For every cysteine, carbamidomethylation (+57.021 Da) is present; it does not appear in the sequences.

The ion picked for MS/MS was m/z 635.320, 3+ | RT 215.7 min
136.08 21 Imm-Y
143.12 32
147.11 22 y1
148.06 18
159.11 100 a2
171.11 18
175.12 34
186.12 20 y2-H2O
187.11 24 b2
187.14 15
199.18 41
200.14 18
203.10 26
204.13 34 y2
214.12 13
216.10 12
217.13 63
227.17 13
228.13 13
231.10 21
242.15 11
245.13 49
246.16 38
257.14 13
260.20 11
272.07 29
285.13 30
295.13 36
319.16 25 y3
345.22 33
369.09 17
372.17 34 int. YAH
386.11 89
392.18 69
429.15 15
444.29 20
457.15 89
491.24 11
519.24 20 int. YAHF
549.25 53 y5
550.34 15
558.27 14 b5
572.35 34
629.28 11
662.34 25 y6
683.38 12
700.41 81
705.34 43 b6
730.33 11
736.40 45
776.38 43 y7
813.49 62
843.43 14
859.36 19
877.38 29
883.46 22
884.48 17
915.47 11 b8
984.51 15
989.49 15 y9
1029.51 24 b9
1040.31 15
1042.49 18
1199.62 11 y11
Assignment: SVYAHFPINVNITEDGK
Match probability: 0.99
Close rivals: none found
Modified residues: none; Elemental formula: C86H130N22O27; Monoisotopic mass: 1902.9476 Da; Share of listed intensity explained: 29%; Cleavages seen: 11 of 16; Source protein: Large ribosomal subunit protein uL6 (TRIADDRAFT_63412, B3S9U4); Residues: 91-107; Observed mass: 1902.938 Da; Order not shown by the fragments: S1-V2, Y3-H5, P7-I8, T13-E14
Probably mixed in: GLNTFGEYVIR (2+, m/z 634.84): b2 171.11, y1 175.12, y4 550.34, y6 736.40, y7 883.46, y8 984.51

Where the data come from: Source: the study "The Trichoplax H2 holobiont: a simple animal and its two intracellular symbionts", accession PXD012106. organism=Trichoplax sp. H2. Sample details: material: whole animals. Proteins were digested with trypsin. Tandem mass spectra were obtained on Q Exactive by means of HCD fragmentation.